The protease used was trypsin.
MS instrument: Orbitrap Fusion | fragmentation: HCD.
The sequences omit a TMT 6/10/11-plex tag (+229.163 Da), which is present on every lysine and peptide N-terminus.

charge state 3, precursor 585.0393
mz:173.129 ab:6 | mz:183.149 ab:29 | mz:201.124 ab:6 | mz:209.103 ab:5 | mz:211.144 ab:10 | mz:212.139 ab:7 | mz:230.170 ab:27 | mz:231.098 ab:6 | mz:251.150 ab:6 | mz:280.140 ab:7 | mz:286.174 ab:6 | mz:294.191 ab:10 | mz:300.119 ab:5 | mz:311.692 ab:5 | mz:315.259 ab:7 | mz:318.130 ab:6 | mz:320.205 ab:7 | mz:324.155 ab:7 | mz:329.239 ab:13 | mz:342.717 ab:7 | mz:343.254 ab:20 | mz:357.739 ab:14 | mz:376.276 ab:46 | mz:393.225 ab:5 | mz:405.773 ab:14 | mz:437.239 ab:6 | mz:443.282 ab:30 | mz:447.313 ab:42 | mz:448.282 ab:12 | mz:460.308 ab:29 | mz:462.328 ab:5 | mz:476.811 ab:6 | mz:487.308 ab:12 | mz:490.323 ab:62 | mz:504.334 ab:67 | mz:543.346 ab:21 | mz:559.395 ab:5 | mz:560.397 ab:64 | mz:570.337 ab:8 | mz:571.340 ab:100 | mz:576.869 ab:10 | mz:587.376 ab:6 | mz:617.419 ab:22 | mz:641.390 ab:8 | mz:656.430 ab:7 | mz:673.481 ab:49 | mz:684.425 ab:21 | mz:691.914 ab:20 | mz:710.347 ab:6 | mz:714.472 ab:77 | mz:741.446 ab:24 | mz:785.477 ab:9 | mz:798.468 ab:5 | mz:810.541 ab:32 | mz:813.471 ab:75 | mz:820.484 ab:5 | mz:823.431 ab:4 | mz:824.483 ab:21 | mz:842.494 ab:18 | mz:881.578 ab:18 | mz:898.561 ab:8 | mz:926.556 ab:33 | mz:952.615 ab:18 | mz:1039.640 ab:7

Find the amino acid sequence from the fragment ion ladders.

From precursor m/z 585.0393 and charge 3+, the neutral mass comes to 1752.096 Da.

y ladder, starting at 19.018 for water plus a proton, read from the C-terminus:
y1 376.276: +357.258 = K(+229.16)
y2 504.334: +128.058 = Q
y3 617.419: +113.085 = L/I
y4 714.472: +97.053 = P
The gap from the last y ion to the whole peptide (MH+) is 1038.63, which corresponds to an unresolved gap

b series, reading in from the N-terminus, initial value a proton (1.007):
b1 343.254: +342.247 = L/I with the terminal +229.16
b2 490.323: +147.069 = F
b3 587.376: +97.053 = P
b4 684.425: +97.049 = P
b5 813.471: +129.046 = E
b6 926.556: +113.085 = L/I
b7 1039.640: +113.084 = L/I

Spectrum assigned to IFPPELLPIQK (calc. 1752.096 Da). Telling L from I takes more than these masses.

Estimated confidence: near certain
Fragment assignments: 376.276: y1, 504.334: y2, 617.419: y3, 714.472: y4, 357.739: y4²⁺, 343.254: b1, 490.323: b2, 587.376: b3, 684.425: b4, 813.471: b5, 926.556: b6, 1039.640: b7, 487.308: y2-NH3, 315.259: a1, 462.328: a2, 656.430: a4, 785.477: a5, 898.561: a6, 183.149: internal-LP-CO, 211.144: internal-LP, 324.155: internal-PPE, 437.239: internal-PPEL, 230.170: cleaved tag